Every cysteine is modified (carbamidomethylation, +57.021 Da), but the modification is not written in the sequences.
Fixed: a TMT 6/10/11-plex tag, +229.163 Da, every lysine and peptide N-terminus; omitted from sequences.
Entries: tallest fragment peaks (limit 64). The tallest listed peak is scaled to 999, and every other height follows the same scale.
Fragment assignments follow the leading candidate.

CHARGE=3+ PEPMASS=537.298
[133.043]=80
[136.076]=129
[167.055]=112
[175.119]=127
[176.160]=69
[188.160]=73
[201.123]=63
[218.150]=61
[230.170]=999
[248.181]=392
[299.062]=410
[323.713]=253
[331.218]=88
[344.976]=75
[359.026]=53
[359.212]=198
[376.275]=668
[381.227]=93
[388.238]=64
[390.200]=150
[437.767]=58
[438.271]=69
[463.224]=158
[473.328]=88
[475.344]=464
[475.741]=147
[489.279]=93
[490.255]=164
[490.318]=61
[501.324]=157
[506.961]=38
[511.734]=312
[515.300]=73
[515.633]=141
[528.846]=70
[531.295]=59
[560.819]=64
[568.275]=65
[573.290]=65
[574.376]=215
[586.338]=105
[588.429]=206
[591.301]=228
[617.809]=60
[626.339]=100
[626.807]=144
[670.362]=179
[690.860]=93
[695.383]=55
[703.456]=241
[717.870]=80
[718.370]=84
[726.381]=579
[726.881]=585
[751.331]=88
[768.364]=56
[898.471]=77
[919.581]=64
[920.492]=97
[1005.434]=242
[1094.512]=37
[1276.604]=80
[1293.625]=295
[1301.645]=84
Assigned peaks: 376.275 = y1 +K | 475.344 = y2 +V | 588.429 = y3 +I | 703.456 = y4 +D | 560.819 = y7++ +TCR | 626.339 = y8++ +M | 359.212 = b1 +E | 490.255 = b2 +M | 591.301 = b3 +T | 751.331 = b4 +C | 511.734 = b6++ +RD | 568.275 = b7++ +I | 617.809 = b8++ +V | 573.290 = b3-H2O | 1005.434 = b6-NH3 | 331.218 = a1 | 531.295 = precursor-H2O+++ | 133.043 = imm C(cam) | 230.170 = cleaved tag
Match: EMTCRDIVK
Confidence: 0.99
Could also be: nothing close
Chemical formula: C62[13C]8H122N16[15N]2O20S2 | Theoretical neutral mass: 1608.8733 Da | Intensity explained: 42% | Cleavages seen: 8 of 8 | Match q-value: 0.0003 | Source protein: Proteasome subunit alpha type-3 (PSMA3, P25788) | Residues: 184-192 | Neutral mass: 1608.872 Da | Order not fixed by the main ion series: none

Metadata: The biological material was derived from Homo sapiens. Sample conditions: material: lung tissue; clinical group: never-smoker lung adenocarcinoma without EGFR or ALK alteration; extract: tryptic peptides, high-pH reversed-phase fraction, global proteome; fraction: 10. Digestion enzyme: trypsin. The mass spectrometer used was Q Exactive, with HCD as the fragmentation method.